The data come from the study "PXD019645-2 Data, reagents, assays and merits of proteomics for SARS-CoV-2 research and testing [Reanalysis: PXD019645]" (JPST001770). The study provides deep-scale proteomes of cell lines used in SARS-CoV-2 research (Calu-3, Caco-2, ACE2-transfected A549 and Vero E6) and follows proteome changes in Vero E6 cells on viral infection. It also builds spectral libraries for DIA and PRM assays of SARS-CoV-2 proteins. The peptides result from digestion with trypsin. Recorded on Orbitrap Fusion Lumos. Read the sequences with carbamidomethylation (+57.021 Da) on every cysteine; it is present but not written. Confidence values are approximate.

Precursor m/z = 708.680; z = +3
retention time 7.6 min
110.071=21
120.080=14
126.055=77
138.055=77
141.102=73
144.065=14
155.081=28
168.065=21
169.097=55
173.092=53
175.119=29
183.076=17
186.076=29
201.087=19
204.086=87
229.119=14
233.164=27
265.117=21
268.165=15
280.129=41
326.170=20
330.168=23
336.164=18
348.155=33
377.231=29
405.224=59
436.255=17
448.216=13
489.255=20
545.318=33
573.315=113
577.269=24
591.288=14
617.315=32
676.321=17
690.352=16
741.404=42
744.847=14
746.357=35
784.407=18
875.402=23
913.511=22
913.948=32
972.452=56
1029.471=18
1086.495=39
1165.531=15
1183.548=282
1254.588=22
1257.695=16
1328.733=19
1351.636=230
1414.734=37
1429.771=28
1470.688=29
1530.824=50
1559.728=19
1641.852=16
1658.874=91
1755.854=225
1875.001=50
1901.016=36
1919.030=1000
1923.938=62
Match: EAPAPVAHPAPGGPEEQWQR 99%
Modified residues: none
Chemical formula: C94H138N28O29
Explained intensity: 42%
Bond coverage: 16 of 19
Annotation: 175.119 y1+, 489.255 y3+, 617.315 y4+, 746.357 y5+, 875.402 y6+, 972.452 y7+, 1029.471 y8+, 1086.495 y9+, 1183.548 y10+, 1254.588 y11+, 1351.636 y12+, 676.321 y12++, 744.847 y13++, 1559.728 y14+, 1755.854 y16+, 913.948 y17++, 1923.938 y18+, 201.087 b2+, 1165.531 y10-H2O+, 1470.688 y13-H2O+, 183.076 b2-H2O+, 280.129 b3-H2O+, 448.216 b5-H2O+, 173.092 a2+, 268.165 int. APV, 405.224 int. PVAH, 436.255 int. PAPVA, 573.315 int. PAPVAH, 110.071 imm. H